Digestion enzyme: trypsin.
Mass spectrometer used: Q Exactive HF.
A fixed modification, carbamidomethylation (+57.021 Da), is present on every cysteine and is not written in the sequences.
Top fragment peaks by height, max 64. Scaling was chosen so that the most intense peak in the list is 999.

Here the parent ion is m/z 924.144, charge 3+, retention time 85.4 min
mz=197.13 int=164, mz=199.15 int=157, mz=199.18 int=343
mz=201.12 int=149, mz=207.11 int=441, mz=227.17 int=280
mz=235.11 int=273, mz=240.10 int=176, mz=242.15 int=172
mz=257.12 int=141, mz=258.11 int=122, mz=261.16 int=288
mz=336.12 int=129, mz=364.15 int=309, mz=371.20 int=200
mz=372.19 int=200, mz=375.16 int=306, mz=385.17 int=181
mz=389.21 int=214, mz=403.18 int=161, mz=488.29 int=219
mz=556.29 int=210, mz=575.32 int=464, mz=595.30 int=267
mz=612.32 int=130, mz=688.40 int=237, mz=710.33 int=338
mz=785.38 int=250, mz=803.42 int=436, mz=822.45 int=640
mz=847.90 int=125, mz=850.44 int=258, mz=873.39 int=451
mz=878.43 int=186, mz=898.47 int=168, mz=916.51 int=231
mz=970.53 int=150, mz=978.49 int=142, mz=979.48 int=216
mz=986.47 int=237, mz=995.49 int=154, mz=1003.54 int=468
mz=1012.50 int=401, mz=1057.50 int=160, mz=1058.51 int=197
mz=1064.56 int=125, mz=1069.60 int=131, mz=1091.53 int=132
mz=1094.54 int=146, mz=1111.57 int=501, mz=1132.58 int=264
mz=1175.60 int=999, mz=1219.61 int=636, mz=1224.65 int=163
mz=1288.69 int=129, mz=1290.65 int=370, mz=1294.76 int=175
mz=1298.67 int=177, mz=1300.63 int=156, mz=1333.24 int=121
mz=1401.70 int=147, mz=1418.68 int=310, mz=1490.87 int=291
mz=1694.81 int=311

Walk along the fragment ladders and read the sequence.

Precursor: m/z 924.144; charge: 3+; neutral mass: 2769.410 Da.

y series from the C-terminal end, starting value H2O + H+ (19.018):
y2 261.16: +242.14 = possibly E + L/I, or K + N
y3 389.21: +128.05 = Q
y4 488.29: +99.08 = V
y5 575.32: +87.03 = S
y6 688.40: +113.08 = L/I
y7 803.42: +115.02 = D
y8 916.51: +113.09 = L/I
y9 1003.54: +87.03 = S
y10 1132.58: +129.04 = E
y11 1219.61: +87.03 = S
y12 1290.65: +71.04 = A
The whole peptide (MH+) lies 1479.77 above the last y ion, matching a gap, left open

b ions, from the N-terminus, starting at a proton (1.007):
b2 199.15: +198.14 = a mass that would fit V + V
b? 785.38: +586.23 = a gap, left open
b? 898.47: +113.09 = L/I
b? 1012.50: +114.03 = N
b? 1111.57: +99.07 = V
b? 1224.65: +113.08 = L/I

Across the two ladders, b 1224.65 to the complement of y 1290.65: 256.12 = a mass that would fit Q + Q

From these steps alone: [198.14][586.23]LNVL[256.12]ASESLDLSVQ[242.14]. Each L may be isoleucine.

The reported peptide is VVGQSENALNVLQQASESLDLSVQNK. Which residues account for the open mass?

VV weighs 198.137, for the gap of 198.14.
GQSENA weighs 586.235, for the gap of 586.23.
QQ weighs 256.117, for the gap of 256.12.
NK weighs 242.138, for the gap of 242.14.
Its calculated mass is 2769.414 Da, and the precursor gives 2769.410.

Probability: 99%
Assignments:
  199.15 b2
  261.16 y2
  372.19 y3-NH3
  389.21 y3
  488.29 y4
  575.32 y5
  688.40 y6
  785.38 b8
  803.42 y7
  898.47 b9
  916.51 y8
  995.49 b10-NH3
  1003.54 y9
  1012.50 b10
  1094.54 b11-NH3
  1111.57 b11
  1132.58 y10
  1219.61 y11
  1224.65 b12
  1290.65 y12
  1401.70 y13-NH3